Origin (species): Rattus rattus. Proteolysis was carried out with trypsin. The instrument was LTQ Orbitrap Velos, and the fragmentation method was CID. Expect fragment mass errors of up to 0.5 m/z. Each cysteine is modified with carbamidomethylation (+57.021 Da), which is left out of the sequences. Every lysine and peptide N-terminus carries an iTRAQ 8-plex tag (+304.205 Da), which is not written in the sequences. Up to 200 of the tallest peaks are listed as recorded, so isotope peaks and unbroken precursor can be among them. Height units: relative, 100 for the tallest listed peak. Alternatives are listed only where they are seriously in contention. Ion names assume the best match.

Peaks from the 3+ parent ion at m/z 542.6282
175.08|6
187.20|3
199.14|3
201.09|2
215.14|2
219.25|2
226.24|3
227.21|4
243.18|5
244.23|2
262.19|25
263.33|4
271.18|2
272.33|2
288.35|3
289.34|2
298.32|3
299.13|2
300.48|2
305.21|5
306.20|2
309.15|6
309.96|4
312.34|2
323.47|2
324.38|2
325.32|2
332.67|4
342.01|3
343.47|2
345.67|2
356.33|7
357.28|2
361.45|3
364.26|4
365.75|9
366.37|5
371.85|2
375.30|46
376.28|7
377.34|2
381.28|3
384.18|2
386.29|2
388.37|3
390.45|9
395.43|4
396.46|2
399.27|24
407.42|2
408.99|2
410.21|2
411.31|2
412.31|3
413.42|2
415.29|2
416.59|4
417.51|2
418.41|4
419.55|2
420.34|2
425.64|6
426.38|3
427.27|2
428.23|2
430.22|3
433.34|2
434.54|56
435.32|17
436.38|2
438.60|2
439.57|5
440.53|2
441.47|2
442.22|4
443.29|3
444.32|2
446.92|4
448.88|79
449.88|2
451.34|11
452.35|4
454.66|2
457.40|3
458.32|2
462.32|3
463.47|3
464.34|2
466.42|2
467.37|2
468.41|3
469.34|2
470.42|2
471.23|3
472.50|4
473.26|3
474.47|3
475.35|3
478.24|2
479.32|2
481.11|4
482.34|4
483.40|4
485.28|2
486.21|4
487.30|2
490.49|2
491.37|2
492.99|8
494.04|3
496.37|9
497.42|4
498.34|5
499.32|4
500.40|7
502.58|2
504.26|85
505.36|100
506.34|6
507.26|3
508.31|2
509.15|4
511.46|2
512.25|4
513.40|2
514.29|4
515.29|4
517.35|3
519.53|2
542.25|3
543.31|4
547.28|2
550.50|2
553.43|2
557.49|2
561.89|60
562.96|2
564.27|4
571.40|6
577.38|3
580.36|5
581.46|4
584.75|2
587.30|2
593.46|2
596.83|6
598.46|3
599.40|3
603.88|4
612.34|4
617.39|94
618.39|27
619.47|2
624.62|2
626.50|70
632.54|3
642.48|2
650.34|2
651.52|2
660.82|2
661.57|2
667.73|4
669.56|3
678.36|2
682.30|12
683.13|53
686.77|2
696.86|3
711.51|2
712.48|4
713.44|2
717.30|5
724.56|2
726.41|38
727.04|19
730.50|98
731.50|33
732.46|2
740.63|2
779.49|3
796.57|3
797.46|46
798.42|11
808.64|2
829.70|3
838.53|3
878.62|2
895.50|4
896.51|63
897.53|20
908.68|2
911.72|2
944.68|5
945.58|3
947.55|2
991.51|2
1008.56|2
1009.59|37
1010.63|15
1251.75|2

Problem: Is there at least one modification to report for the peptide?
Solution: Yes, list oxidation on M3.

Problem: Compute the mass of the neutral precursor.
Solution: 1624.863 Da. Working: subtract the proton mass 1.00728 from the m/z, then multiply by 3.

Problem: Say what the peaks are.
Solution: 175.08 (y1), 262.19 (y2), 375.30 (y3), 504.26 (y4), 617.39 (y5), 730.50 (y6), 365.75 (y6^2+), 944.68 (y8), 682.30 (b3), 797.46 (b4), 399.27 (b4^2+), 896.51 (b5), 448.88 (b5^2+), 1009.59 (b6), 505.36 (b6^2+), 561.89 (b7^2+), 1251.75 (b8), 626.50 (b8^2+), 683.13 (b9^2+), 726.41 (b10^2+), 496.37 (b6-H2O^2+), 376.28 (y3 13C), 618.39 (y5 13C), 731.50 (y6 13C), 798.42 (b4 13C), 897.53 (b5 13C), 945.58 (y8 13C), 1010.63 (b6 13C)

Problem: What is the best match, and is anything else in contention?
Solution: ETM[Oxidation]DVLLEISR, probability 0.99

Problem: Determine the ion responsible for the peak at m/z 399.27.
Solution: The signal at m/z 399.27 is annotated b4^2+: the first 4 residues (ETMD), charge 2+.